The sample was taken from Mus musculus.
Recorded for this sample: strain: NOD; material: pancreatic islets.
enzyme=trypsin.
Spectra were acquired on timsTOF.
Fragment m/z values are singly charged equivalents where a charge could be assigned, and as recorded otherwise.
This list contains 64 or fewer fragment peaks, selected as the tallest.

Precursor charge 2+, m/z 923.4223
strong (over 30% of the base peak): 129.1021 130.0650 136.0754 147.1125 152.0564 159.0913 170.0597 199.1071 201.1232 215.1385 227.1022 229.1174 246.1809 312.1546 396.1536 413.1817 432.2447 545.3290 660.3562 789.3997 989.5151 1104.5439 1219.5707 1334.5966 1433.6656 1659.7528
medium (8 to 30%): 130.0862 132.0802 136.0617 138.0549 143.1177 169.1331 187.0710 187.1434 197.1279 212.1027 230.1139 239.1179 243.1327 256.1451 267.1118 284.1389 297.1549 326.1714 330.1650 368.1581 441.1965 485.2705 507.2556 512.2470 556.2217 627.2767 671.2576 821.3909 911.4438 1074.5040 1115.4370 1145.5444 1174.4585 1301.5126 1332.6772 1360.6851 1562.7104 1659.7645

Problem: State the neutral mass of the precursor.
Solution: Neutral mass: 1844.830 Da; formula: (m/z − 1.00728) × 2.

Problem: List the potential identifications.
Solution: WPEVDDDSIEDLGEVK
Estimated confidence: 0.99
Close rivals: none found

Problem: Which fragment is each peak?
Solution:
- y1-H2O, 129.1021
- y1-NH3, 130.0862
- y1, 147.1125
- W immonium, 159.0913
- int. GE, 187.0710
- int. PE-CO, 199.1071
- int. SI, 201.1232
- int. IE-CO, 215.1385
- int. PE, 227.1022
- int. EV, 229.1174
- int. IE, 243.1327
- y2, 246.1809
- a2, 256.1451
- b2, 284.1389
- int. SIE-H2O, 312.1546
- int. PEV, 326.1714
- int. SIE, 330.1650
- b3, 413.1817
- y4, 432.2447
- int. PEVD, 441.1965
- b4, 512.2470
- y5, 545.3290
- int. PEVDD, 556.2217
- b5, 627.2767
- y6, 660.3562
- y7, 789.3997
- y9, 989.5151
- y10, 1104.5439
- y11, 1219.5707
- b11, 1301.5126
- y12, 1334.5966
- y13, 1433.6656
- y14, 1562.7104
- y15, 1659.7645